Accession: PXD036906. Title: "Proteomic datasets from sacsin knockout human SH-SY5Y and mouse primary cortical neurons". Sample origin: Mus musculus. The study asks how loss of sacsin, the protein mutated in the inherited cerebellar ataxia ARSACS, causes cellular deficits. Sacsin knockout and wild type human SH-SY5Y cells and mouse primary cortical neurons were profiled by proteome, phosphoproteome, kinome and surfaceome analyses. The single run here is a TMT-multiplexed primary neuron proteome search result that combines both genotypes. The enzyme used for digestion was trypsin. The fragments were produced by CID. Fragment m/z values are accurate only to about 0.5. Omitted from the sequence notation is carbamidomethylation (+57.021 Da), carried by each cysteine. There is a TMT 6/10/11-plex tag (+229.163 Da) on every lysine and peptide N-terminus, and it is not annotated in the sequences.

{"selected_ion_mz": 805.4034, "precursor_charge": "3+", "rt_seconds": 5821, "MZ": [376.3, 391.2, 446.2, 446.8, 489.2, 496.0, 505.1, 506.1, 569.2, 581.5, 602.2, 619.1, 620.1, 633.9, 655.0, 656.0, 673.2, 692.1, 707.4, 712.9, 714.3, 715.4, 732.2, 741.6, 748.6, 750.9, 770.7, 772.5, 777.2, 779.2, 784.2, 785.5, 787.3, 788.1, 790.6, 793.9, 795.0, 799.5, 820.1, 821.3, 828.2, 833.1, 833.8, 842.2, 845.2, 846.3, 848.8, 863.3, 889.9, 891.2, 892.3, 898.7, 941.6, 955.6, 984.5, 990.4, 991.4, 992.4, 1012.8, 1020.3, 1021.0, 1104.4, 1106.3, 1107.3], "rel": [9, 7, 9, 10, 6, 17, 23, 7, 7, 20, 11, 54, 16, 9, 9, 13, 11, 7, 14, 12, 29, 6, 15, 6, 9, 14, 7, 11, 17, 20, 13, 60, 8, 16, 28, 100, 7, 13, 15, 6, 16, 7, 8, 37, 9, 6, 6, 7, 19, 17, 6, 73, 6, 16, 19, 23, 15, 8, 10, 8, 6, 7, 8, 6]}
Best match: GDSALFAVNGFNM[Oxidation]LINGGSER - confident, 99%
Precursor error: -0.6 ppm; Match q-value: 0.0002; Order not fixed by the main ion series: G1-S3, A4-L5, F6-A7, N12-M13, S19-R21
Peak labels:
505.1: y5
619.1: y6
732.2: y7
845.2: y8
1106.3: y10
656.0: y12++
712.9: y13++
489.2: b3
673.2: b5
891.2: b7
990.4: b8
1104.4: b9
581.5: b10++
655.0: b11++
785.5: b13++
842.2: b14++
898.7: b15++
955.6: b16++
1012.8: b18++
799.5: p-H2O+++
506.1: y5 13C
620.1: y6 13C
846.3: y8 13C
892.3: b7 13C
991.4: b8 13C
1107.3: y10 13C